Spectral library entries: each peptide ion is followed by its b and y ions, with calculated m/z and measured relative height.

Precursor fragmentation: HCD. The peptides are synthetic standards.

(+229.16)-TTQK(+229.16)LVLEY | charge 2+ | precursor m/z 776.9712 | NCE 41
182.081 0.03 (y1)
331.218 0.17 (b1)
432.266 0.13 (b2)
459.295 0.81 (b4++)
515.837 1.00 (b5++)
560.324 0.23 (b3)
565.371 0.66 (b6++)
621.913 0.18 (b7++)
686.434 0.11 (b8++)
917.582 0.07 (b4)
993.618 0.04 (y6)
1030.666 0.05 (b5)
1121.677 0.02 (y7)
1129.734 0.02 (b6)
1222.724 0.02 (y8)

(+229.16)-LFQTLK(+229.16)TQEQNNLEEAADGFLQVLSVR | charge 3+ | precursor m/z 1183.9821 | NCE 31
175.119 0.18 (y1)
274.187 0.04 (y2)
343.254 0.21 (b1)
361.219 0.18 (y3)
474.303 0.14 (y4)
490.323 0.11 (b2)
573.372 0.11 (y5)
595.389 0.18 (b6++)
618.381 0.11 (b3)
645.913 0.11 (b7++)
701.430 0.14 (y6)
709.942 0.21 (b8++)
719.429 0.07 (b4)
774.464 0.39 (b9++)
814.515 0.14 (y7)
832.513 0.07 (b5)
838.493 0.29 (b10++)
895.514 0.29 (b11++)
952.536 0.61 (b12++)
961.583 0.07 (y8)
1009.078 0.64 (b13++)
1018.604 1.00 (y9)
1073.599 0.68 (b14++)
1133.631 0.32 (y10)
1138.120 0.75 (b15++)
1173.639 0.50 (b16++)
1189.771 0.07 (b6)
1204.668 0.32 (y11)
1209.157 0.29 (b17++)
1266.671 0.96 (b18++)
1275.706 0.36 (y12)
1295.182 0.07 (b19++)
1359.717 0.11 (y22++)
1368.716 0.14 (b20++)
1404.748 0.29 (y13)
1416.259 0.07 (y23++)
1425.258 0.11 (b21++)
1466.782 0.07 (y24++)
1489.287 0.11 (b22++)
1530.812 0.07 (y25++)
1533.791 0.25 (y14)
1538.821 0.07 (b23++)
1595.363 0.07 (b24++)
1604.346 0.18 (y26++)
1646.875 0.07 (y15)
1688.414 0.07 (b26++)
1760.918 0.04 (y16)

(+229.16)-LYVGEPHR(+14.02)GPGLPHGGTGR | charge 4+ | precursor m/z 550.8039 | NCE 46
167.098 0.02 (y3++)
175.119 0.29 (y1)
232.140 0.03 (y2)
292.649 0.31 (y6++)
333.188 0.03 (y3)
341.175 0.07 (y7++)
343.254 0.91 (b1)
390.210 0.14 (y4)
399.231 0.03 (b8+++)
418.238 0.02 (b9+++)
447.231 1.00 (y5)
469.596 0.04 (b11+++)
506.318 1.00 (b2)
513.284 0.06 (b7++)
584.290 0.33 (y6)
588.323 0.05 (y12++)
598.343 0.14 (b8++)
605.386 0.36 (b3)
626.854 0.09 (b9++)
662.407 0.50 (b4)
675.380 0.04 (b10++)
681.343 0.15 (y7)
703.891 0.39 (b11++)
705.379 0.08 (y14++)
760.433 0.05 (b12++)
791.450 0.68 (b5)
798.411 0.05 (y16++)
851.448 0.03 (y9)
888.503 0.08 (b6)
1005.522 0.05 (y11)
1013.545 0.03 (b18++)
1025.562 0.07 (b7)
1349.753 0.04 (b10)

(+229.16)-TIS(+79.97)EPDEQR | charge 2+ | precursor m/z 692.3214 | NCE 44
175.119 0.83 (y1)
303.178 1.00 (y2)
331.218 0.61 (b1)
432.220 0.85 (y3)
444.302 0.28 (b2)
644.300 0.68 (y5)
773.342 0.04 (y6)

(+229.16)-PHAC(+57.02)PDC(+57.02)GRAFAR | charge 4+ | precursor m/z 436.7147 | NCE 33
175.119 0.10 (y1)
232.645 0.45 (b2++)
246.156 0.01 (y2)
268.163 0.13 (b3++)
327.223 0.02 (b1)
339.196 0.01 (y6++)
348.178 0.10 (b4++)
350.503 0.08 (y9+++)
393.224 0.02 (y3)
403.847 0.02 (y10+++)
419.211 0.52 (y7++)
454.218 0.05 (b6++)
464.282 0.31 (b2)
476.725 0.11 (y8++)
525.251 1.00 (y9++)
535.319 0.17 (b3)
605.266 0.24 (y10++)
640.785 0.17 (y11++)
695.350 0.03 (b4)
709.314 0.02 (y12++)

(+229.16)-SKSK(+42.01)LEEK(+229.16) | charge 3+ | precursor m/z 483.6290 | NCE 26
317.684 0.05 (y3++)
351.721 0.18 (b4++)
374.226 0.11 (y4++)
376.276 0.53 (y1)
408.263 0.36 (b5++)
445.297 0.39 (b2)
459.279 0.05 (y5++)
472.784 0.16 (b6++)
502.795 0.05 (y6++)
505.318 0.75 (y2)
532.329 0.13 (b3)
537.306 0.06 (b7++)
634.361 1.00 (y3)
702.435 0.37 (b4)
747.445 0.49 (y4)
815.519 0.08 (b5)

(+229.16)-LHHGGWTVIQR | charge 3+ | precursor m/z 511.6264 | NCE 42
175.119 0.35 (y1)
240.660 0.02 (b2++)
303.178 0.11 (y2)
309.190 0.13 (b3++)
337.700 0.25 (b4++)
343.254 0.93 (b1)
366.211 0.20 (b5++)
416.262 0.15 (y3)
459.251 0.04 (b6++)
480.313 1.00 (b2)
509.775 0.04 (b7++)
515.330 0.15 (y4)
527.283 0.04 (y9++)
616.378 0.24 (y5)
617.372 0.09 (b3)
731.415 0.02 (b5)
802.457 0.05 (y6)
859.478 0.11 (y7)
916.500 0.25 (y8)
917.494 0.13 (b6)